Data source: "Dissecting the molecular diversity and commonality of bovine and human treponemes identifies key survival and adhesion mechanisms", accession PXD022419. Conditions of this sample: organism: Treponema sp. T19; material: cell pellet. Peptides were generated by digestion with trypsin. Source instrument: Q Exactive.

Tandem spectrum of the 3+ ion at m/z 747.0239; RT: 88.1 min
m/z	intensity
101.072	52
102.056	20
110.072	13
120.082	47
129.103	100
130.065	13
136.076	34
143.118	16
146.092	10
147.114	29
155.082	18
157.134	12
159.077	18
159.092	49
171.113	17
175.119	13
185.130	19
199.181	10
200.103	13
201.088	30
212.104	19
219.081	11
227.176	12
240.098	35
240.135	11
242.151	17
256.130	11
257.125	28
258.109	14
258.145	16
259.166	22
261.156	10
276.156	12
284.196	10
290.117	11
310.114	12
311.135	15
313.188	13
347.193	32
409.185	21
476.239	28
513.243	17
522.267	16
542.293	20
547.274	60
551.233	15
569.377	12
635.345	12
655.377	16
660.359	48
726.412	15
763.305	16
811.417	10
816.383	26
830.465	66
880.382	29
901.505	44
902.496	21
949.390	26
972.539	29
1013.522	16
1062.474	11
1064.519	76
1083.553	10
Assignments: y1 147.114, y10 880.382, y12 1064.519, b2 219.081, b3 290.117, b5 551.233, b7 763.305, b8 949.390, b9 1062.474, y1-H2O 129.103, y10-CH4SO 816.383, b2-CH4SO 155.082, internal-ALG 242.151, internal-DAA 258.109, immonium F 120.082, immonium W 159.092
Call: M[Oxidation]AAFNPDWIIALGGGSAM[Oxidation]DAAK
Conf.: fairly high
Other possibilities: n/a
Theoretical neutral mass: 2238.0449 Da; Explained intensity: 33%; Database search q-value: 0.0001; Neutral mass: 2238.050 Da
Likely interfering peptide: IKQDGIASAEQQAAGIIAEAEK [z=3] - y2 276.156, y3 347.193, y4 476.239, b5 542.293, y5 547.274, b6 655.377, y6 660.359, b7 726.412, y8 830.465, y9 901.505, y10 972.539, b10 1013.522